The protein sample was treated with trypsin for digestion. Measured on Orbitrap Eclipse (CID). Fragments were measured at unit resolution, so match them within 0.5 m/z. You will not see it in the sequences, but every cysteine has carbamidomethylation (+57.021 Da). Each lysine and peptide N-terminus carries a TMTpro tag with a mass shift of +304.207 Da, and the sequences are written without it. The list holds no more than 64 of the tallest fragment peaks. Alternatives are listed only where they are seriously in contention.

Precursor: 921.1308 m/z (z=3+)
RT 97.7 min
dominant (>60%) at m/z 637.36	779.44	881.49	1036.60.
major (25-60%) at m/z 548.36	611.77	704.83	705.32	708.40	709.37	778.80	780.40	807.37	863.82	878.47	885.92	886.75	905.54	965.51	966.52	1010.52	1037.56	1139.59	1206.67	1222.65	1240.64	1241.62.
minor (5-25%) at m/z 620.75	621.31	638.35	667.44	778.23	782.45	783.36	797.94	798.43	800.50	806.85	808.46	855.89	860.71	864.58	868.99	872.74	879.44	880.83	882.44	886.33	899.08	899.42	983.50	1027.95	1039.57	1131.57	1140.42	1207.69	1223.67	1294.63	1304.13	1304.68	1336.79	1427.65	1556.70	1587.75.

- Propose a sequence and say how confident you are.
  1. GYAADVEETWEGIASVAAPIHDR (99%)

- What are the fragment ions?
  y7 779.44; y5 637.36; b6 881.49; y10 1036.60; b12++ 807.37; y6 708.40; b13++ 863.82; b9 1240.64; y9 965.51; y7 M+1 780.40; y10 M+1 1037.56; b8 1139.59; y12 1206.67; y6 M+1 709.37; b11++ 778.80; b7 1010.52; y8 878.47; b9-H2O 1222.65; b8 M+1 1140.42; y12 M+1 1207.69; y5 M+1 638.35; b9-H2O M+1 1223.67; b14++ 899.08; b22++ 1294.63; b5 782.45; b6 M+1 882.44; y8 M+1 879.44; b12-H2O++ 797.94; b4 667.44

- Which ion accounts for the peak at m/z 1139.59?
  The peak at m/z 1139.59 is b8: the first 8 residues (GYAADVEE), charge 1+.